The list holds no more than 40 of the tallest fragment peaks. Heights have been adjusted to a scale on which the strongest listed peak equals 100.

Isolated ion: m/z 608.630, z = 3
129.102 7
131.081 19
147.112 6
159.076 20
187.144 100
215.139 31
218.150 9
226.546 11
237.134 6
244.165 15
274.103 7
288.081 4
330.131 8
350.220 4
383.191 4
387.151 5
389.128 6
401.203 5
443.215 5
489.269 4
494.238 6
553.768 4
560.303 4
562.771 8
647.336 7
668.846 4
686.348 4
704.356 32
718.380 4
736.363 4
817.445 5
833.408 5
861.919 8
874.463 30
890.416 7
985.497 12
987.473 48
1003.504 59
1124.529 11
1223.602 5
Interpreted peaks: 129.102 [y_1-H2O]; 131.081 [a_2]; 147.112 [y_1]; 159.076 [b_2]; 218.150 [y_2]; 237.134 [int(VH)]; 274.103 [b_3]; 288.081 [int(GDD)]; 330.131 [int(DDV)]; 350.220 [int(IVH)]; 387.151 [int(GDDV)]; 389.128 [b_4]; 443.215 [int(DDVI)]; 494.238 [y_9++]; 553.768 [y_10-H2O++]; 562.771 [y_10++]; 668.846 [y_12++]; 718.380 [y_13++]; 833.408 [y_15++]; 861.919 [y_16++]; 890.416 [y_8]; 987.473 [y_9]; 1124.529 [y_10]; 1223.602 [y_11]
First choice: TGDDVIVHPSVNNEEAK - 99%
Modified residues: none
Share of listed intensity explained: 40%
Bond coverage: 11 of 16
Neutral mass: 1822.868 Da
Order not fixed by the main ion series: S10-E15
Likely interfering peptide: TIEGLGSASGTPK, 2+, precursor 609.32. Ions: 215.139 [b_2]; 244.165 [y_2]; 401.203 [b_4]; 489.269 [y_5]; 560.303 [y_6]; 647.336 [y_7]; 704.356 [y_8]; 817.445 [y_9]; 874.463 [y_10]; 1003.504 [y_11]

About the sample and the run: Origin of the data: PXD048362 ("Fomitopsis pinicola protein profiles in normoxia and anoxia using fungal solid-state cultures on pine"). Taxon: Fomitopsis pinicola. Proteins were cut into peptides with trypsin. Acquisition was done on Orbitrap Exploris 480.